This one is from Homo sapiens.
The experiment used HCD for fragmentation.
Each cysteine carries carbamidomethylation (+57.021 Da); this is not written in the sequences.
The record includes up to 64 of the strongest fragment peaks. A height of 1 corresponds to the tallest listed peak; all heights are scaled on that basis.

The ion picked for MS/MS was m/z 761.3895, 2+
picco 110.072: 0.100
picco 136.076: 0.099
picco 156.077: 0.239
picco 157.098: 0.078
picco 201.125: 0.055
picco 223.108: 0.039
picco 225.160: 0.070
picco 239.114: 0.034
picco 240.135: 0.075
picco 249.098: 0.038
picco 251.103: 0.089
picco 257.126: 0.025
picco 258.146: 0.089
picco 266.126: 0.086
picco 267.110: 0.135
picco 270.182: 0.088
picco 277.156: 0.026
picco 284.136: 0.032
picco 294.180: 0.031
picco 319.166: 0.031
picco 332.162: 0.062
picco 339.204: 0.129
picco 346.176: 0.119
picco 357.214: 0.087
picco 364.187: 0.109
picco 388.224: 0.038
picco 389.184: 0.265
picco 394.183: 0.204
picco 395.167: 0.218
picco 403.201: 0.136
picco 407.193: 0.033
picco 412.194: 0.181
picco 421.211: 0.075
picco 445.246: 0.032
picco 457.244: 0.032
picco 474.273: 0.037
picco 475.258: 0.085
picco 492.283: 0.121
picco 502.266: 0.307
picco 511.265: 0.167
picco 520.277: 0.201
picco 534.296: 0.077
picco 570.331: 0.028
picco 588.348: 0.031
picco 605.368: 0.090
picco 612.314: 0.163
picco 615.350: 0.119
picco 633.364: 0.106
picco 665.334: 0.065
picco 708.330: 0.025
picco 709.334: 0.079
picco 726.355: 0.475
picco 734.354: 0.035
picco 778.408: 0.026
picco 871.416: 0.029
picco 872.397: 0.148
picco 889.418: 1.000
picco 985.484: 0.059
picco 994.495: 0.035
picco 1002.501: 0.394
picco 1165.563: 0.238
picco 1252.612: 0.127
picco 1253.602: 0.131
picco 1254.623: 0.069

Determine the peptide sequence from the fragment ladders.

The precursor has m/z 761.3895 and charge 2+, which gives a neutral mass of 1520.764 Da.

y series, read from the C-terminus, starting from water plus a proton (19.018):
y1 156.077: +137.059 = H
y2 284.136: +128.059 = Q
y3 412.194: +128.058 = Q
y4 511.265: +99.071 = V
y5 612.314: +101.049 = T
y6 726.355: +114.041 = N
y7 889.418: +163.063 = Y
y8 1002.501: +113.083 = L/I
y9 1165.563: +163.062 = Y
The gap from the last y ion to the whole peptide (MH+) is 356.21, which corresponds to a gap that this step does not resolve

b ions, from the N-terminus, starting at a proton (1.007):
b? 157.098: +156.091 = a gap that may be R, or G + V (this step gives no order)
b? 270.182: +113.084 = L/I
b? 357.214: +87.032 = S
b? 520.277: +163.063 = Y
b? 633.364: +113.087 = L/I

Together the steps give {156.091}LSYLYNTVQQH, with each open stretch written as its mass. I and L are not distinguished.

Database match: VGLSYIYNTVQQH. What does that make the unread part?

VG weighs 156.090, for the gap of 156.091.
Its calculated mass is 1520.762 Da, and the precursor gives 1520.764.

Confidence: 99%
Peak annotations:
110.072	immonium H
136.076	immonium Y
156.077	y(1)
157.098	b(2)
201.125	int(LS)
223.108	int(SY-CO)
240.135	int(GLS-H2O)
251.103	int(SY)
257.126	int(QQ)
258.146	int(GLS)
266.126	y(2)-H2O
267.110	y(2)-NH3
270.182	b(3)
277.156	int(YI)
284.136	y(2)
339.204	b(4)-H2O
346.176	int(LSY-H2O)
357.214	b(4)
364.187	int(LSY)
394.183	y(3)-H2O
395.167	y(3)-NH3
412.194	y(3)
421.211	int(GLSY)
457.244	int(TVQQ)
492.283	a(5)
502.266	b(5)-H2O
511.265	y(4)
520.277	b(5)
605.368	a(6)
612.314	y(5)
615.350	b(6)-H2O
633.364	b(6)
709.334	y(6)-NH3
726.355	y(6)
778.408	b(7)-H2O
871.416	y(7)-H2O
872.397	y(7)-NH3
889.418	y(7)
985.484	y(8)-NH3
994.495	b(9)-NH3
1002.501	y(8)
1165.563	y(9)